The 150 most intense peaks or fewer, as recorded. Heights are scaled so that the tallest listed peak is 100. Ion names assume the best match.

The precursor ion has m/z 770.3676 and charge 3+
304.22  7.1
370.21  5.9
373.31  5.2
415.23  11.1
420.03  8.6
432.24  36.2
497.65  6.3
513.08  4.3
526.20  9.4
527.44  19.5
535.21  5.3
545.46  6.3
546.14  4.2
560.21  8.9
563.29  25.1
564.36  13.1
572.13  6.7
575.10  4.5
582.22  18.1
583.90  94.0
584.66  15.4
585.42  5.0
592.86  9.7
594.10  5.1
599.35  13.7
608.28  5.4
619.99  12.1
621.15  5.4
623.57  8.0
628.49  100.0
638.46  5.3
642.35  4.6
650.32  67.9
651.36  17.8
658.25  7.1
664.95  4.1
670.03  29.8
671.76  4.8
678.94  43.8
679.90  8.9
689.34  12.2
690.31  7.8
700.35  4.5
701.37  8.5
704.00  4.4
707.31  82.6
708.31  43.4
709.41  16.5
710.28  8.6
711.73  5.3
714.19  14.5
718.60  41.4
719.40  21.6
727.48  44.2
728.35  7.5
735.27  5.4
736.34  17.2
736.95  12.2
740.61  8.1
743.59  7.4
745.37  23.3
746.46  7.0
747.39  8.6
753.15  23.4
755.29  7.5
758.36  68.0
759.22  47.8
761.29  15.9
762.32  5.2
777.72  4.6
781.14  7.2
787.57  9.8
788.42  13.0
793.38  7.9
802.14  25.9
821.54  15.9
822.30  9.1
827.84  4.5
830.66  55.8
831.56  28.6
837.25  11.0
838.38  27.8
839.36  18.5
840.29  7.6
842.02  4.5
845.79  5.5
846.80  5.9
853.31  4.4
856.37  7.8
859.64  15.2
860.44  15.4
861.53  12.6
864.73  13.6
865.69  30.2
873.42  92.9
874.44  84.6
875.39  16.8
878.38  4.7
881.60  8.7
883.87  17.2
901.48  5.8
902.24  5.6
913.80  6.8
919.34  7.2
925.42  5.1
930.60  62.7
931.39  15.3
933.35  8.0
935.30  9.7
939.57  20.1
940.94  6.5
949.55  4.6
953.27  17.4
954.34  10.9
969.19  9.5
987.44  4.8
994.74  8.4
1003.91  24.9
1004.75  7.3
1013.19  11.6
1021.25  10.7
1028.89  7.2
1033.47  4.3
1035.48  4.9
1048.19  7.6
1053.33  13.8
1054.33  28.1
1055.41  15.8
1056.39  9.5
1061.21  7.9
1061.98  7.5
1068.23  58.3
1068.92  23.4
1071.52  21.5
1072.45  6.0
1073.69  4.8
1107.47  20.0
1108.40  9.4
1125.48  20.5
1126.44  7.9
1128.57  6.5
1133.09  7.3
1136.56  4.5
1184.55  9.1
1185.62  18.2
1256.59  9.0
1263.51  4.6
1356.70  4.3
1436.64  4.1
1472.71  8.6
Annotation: 304.22 (y2 +ER) | 432.24 (y3 +Q) | 563.29 (y4 +M) | 650.32 (y5 +S) | 707.31 (y6 +G) | 838.38 (y7 +M) | 953.27 (y8 +D) | 1054.33 (y9 +T) | 1125.48 (y10 +A) | 619.99 (y11^2 +L) | 1436.64 (y13 +PT) | 718.60 (y13^2) | 745.37 (b7) | 873.42 (b8 +Q) | 1071.52 (b10 +PT) | 592.86 (b11^2 +L) | 628.49 (b12^2 +A) | 1356.70 (b13 +T) | 678.94 (b13^2) | 736.34 (b14^2 +D) | 802.14 (b15^2 +M) | 830.66 (b16^2 +G) | 939.57 (b18^2 +SM) | 1068.23 (b20^2 +QE) | 415.23 (y3-NH3) | 689.34 (y6-H2O) | 583.90 (b11-H2O^2) | 821.54 (b16-H2O^2) | 930.60 (b18-H2O^2) | 727.48 (b14-H2O^2 or b7-H2O) | 651.36 (y5+i) | 708.31 (y6+i) | 746.46 (b7+i) | 839.36 (y7+i) | 954.34 (y8+i) | 1055.41 (y9+i) | 1072.45 (b10+i) | 1126.44 (y10+i)
Interpretation: [+57.0215]-IPSAVGYQPTLATDMGSMQER 45%

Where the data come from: The sample was prepared from Magallana gigas. Experimental condition: material: gill mitochondria; extract: phosphoprotein-enriched mitochondrial proteins. Proteolytic enzyme: trypsin. MS/MS fragmentation: CID. Fragment masses are of low resolution, good to about 0.5 m/z.